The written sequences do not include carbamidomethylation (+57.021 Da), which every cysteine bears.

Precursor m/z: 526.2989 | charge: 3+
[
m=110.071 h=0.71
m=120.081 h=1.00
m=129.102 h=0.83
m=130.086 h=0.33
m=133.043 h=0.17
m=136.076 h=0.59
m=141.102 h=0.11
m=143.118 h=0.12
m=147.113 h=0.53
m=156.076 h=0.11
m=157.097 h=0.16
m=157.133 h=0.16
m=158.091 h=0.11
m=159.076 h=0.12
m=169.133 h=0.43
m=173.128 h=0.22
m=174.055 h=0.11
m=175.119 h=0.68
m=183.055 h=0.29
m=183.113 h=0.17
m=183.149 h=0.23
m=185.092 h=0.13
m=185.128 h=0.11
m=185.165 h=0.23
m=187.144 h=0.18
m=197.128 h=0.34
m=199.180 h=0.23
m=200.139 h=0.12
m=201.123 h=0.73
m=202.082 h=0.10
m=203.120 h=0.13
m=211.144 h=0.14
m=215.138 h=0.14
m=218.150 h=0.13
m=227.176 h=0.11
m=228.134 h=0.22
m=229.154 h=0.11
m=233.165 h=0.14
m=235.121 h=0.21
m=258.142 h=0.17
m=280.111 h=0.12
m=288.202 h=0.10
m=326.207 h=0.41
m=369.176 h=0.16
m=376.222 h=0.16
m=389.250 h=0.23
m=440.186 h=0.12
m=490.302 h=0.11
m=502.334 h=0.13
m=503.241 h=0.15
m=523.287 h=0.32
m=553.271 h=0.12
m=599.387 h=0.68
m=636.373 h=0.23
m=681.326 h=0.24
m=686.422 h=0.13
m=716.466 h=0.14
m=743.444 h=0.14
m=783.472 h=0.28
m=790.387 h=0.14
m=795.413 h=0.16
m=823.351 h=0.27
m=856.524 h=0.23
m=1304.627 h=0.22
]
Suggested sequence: SNTHLQLPSPIITR - 0.98
Precursor mass error: +1.0 ppm
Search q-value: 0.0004
From protein: Cold shock domain-containing protein CG9705 (LOC118281797, A0A2H1VBJ3)
Position in protein: 16-29
Species: Spodoptera frugiperda
Residues whose order the peaks leave open: S1-N2, T3-H4, I12-T13
Ions assigned: 110.07 [immonium H]; 158.09 [y1-17]; 175.12 [y1]; 202.08 [b2]; 389.25 [y3]; 440.19 [b4]; 502.33 [y4]; 553.27 [b5]; 599.39 [y5]; 681.33 [b6]; 686.42 [y6]; 783.47 [y7]

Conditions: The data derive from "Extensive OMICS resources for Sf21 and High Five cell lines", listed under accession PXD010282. The study's record names Spodoptera frugiperda and Trichoplusia ni. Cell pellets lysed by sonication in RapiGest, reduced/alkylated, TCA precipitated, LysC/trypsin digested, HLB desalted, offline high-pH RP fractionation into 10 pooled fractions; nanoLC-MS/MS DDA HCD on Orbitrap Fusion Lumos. The sample: strain: Sf21; material: cells; extract: tryptic peptides, high pH reversed-phase prefractionated; method: MaxQuant Andromeda peak list, HCD FTMS. Enzymatic digestion was performed using trypsin. Where isotope peaks gave a fragment's charge, it was converted to its singly charged m/z.